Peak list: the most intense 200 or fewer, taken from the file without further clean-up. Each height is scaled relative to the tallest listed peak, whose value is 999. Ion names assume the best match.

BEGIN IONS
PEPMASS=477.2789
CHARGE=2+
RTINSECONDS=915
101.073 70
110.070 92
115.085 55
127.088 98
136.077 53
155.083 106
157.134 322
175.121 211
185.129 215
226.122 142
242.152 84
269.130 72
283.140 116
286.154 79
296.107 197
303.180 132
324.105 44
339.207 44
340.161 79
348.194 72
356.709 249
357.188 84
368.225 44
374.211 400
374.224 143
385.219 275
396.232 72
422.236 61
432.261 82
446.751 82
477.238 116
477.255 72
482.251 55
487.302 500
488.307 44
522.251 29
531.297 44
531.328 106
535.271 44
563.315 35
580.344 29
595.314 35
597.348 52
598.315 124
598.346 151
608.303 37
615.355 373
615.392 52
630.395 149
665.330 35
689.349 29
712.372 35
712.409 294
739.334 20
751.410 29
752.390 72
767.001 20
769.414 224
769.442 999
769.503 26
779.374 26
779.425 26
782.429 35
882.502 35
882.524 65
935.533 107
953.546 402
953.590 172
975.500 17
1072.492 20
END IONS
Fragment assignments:
175.12 y1 +R
303.18 y2 +Q
374.21 y3 +A
487.30 y4 +L
615.36 y5 +Q
712.41 y6 +P
356.71 y6++
769.44 y7 +G
385.22 y7++
882.52 y8 +L
185.13 b2 +AL
242.15 b3 +G
339.21 b4 +P
580.34 b6 +QL
779.43 b8 +AQ
286.15 y2-NH3
357.19 y3-NH3
348.19 y6-NH3++
563.32 b6-NH3
157.13 a2
127.09 internal-GP-CO
155.08 internal-GP
283.14 internal-GPQ
101.07 imm Q
488.31 y4 M+1
Sequence: ALGPQLAQR (confidence 99%)
Modified residues: none; Chemical formula: C41H72N14O12; Precursor mass error: -2.3 ppm; Share of listed intensity explained: 58%; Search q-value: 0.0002; Precursor neutral mass: 952.543 Da; Residues the ladder does not order: none

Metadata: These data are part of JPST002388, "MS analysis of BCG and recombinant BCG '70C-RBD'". Conditions of this sample: organism: Mycobacterium bovis BCG; medium: Sauton medium; extract: SDS-PAGE gel band, in-gel trypsin digest. Protein cleavage by trypsin. The spectra were recorded on TripleTOF 5600.